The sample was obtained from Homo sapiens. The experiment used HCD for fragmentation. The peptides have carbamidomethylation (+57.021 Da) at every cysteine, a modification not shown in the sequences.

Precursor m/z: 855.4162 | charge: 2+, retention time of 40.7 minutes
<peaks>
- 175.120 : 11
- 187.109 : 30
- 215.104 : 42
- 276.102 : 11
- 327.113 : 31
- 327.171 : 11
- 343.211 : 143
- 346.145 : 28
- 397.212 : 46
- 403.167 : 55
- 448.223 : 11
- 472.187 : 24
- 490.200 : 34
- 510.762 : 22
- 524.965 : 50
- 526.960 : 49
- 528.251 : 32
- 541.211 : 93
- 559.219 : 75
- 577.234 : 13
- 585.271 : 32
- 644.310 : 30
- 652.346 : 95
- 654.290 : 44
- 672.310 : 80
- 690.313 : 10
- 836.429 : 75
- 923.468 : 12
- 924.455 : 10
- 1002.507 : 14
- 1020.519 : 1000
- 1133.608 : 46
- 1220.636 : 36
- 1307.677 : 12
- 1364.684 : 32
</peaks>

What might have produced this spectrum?
DVMGSSIPSPSPPDPAR
Assignment confidence: 0.99

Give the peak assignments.
175.120 -> y1, 187.109 -> a2, 215.104 -> b2, 276.102 -> MGS internal, 343.211 -> y3, 346.145 -> b3, 403.167 -> b4, 472.187 -> b5-H2O, 490.200 -> b5, 510.762 -> y10 2+, 559.219 -> b6-H2O, 577.234 -> b6, 652.346 -> y6, 672.310 -> b7-H2O, 690.313 -> b7, 836.429 -> y8, 923.468 -> y9, 1002.507 -> y10-H2O, 1020.519 -> y10, 1133.608 -> y11, 1220.636 -> y12, 1307.677 -> y13, 1364.684 -> y14

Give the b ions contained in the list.
b2, b3, b4, b5, b6 and b7.

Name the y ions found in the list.
y1, y3, y6, y8, y9, y10, y11, y12, y13 and y14.

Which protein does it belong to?
NUAK family SNF1-like kinase 1 (NUAK1, O60285), residues 495 to 511.